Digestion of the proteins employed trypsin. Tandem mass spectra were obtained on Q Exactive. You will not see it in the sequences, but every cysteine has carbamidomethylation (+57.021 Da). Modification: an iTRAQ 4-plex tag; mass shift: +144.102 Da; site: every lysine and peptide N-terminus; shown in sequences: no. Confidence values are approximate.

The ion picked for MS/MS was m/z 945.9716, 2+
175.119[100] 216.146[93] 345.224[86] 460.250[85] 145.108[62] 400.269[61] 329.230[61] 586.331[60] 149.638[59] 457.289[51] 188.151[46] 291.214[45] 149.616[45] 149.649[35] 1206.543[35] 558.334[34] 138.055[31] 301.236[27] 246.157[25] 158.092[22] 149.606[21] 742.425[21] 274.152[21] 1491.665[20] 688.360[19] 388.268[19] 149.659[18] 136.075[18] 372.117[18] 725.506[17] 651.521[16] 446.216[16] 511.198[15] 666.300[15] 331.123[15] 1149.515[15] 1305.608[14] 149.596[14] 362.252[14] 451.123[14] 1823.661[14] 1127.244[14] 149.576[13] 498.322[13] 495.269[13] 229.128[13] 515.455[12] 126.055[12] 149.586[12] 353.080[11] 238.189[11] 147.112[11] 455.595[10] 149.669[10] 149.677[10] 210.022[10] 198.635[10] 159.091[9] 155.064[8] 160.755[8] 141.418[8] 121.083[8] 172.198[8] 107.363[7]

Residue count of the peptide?
17 residues in total.

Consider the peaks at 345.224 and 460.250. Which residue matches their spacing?
Taking the difference yields 115.026, in agreement with aspartate (D), residue mass 115.027.

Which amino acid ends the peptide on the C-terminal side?
R, that is, arginine.

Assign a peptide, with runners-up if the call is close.
ALAGEVGMSNELDDVAR
Confidence in the match: 99%

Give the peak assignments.
tag ion 145.108, y1-17 158.092, y1 175.119, a1 188.151, b1 216.146, y2-17 229.128, y2 246.157, a2 301.236, b2 329.230, int SNE 331.123, y3 345.224, b3 400.269, b4 457.289, y4 460.250, a5 558.334, b5 586.331, y6 688.360, b7 742.425, y10 1149.515, y11 1206.543, y12 1305.608, y14 1491.665

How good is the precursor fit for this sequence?
m/z calculated: 945.9710. Resulting error: +0.6 ppm.

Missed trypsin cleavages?
There are none.